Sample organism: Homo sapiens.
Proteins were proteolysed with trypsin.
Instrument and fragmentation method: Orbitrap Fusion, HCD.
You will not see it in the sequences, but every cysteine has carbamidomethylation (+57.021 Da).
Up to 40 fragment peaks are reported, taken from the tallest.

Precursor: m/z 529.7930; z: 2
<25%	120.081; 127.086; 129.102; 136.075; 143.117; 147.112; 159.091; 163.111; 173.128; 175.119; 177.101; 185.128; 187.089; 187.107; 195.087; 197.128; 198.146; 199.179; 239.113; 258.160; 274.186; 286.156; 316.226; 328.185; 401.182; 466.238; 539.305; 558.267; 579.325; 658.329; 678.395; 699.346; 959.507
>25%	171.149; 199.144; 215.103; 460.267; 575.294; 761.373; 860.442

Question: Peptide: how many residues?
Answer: 8 amino acid residues.

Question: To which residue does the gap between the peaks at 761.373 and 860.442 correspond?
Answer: Peak-to-peak difference 99.069; matches valine (V), residue mass 99.068.

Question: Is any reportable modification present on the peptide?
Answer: No, none.

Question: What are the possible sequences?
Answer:
1) VVVWDWVR, 99%

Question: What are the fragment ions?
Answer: 159.091 Imm-W, 171.149 a2, 175.119 y1, 199.144 b2, 258.160 internal-VW-CO, 274.186 y2, 286.156 internal-VW, 401.182 internal-VWD, 460.267 y3, 558.267 y4-NH3, 575.294 y4, 761.373 y5, 860.442 y6, 959.507 y7

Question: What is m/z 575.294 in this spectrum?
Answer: Identity of m/z 575.294: y4 - the last 4 residues (DWVR), charge 1+.

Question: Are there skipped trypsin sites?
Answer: The peptide contains none.

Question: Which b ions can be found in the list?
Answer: b2.

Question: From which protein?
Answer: DDB1- and CUL4-associated factor 8 (DCAF8, Q5TAQ9), residues 217 to 224.